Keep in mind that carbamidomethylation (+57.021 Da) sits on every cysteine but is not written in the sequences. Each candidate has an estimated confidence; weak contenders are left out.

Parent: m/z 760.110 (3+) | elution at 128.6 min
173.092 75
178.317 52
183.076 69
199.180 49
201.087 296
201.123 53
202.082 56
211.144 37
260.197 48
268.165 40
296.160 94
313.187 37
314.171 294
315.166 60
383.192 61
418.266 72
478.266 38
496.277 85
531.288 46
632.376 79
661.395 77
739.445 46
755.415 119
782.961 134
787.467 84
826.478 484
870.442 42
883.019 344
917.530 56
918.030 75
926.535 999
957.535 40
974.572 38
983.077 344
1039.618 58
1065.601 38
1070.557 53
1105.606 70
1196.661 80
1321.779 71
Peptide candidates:
- EALLSLSSRPPLNLGAQISALK 0.99
Modified residues: none; Theoretical neutral mass: 2277.3056 Da; Bond coverage: 11 of 21; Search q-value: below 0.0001; Precursor neutral mass: 2277.308 Da; Order not fixed by the main ion series: E1-A2, P10-L14, G15-I18, S19-A20, L21-K22
Annotation:
ion	m/z
y2	260.197
y4	418.266
y8	787.467
y13	1321.779
y13(2+)	661.395
y14(2+)	739.445
y15(2+)	782.961
y16(2+)	826.478
y17(2+)	883.019
y18(2+)	926.535
y19(2+)	983.077
y20(2+)	1039.618
b2	201.087
b3	314.171
b9	957.535
y4-17(2+)	201.123
y18-18(2+)	917.530
y18-17(2+)	918.030
y19-17(2+)	974.572
b2-18	183.076
b3-18	296.160
b5-18	496.277
a2	173.092
int PL	211.144
int AQI	313.187

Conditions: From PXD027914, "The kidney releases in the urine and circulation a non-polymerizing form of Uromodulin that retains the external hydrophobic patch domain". Recorded for this sample: organism: Homo sapiens; method: Orbitrap Fusion Lumos, trypsin digest, EThcD. Proteins were digested with trypsin. Ions fragmented via HCD.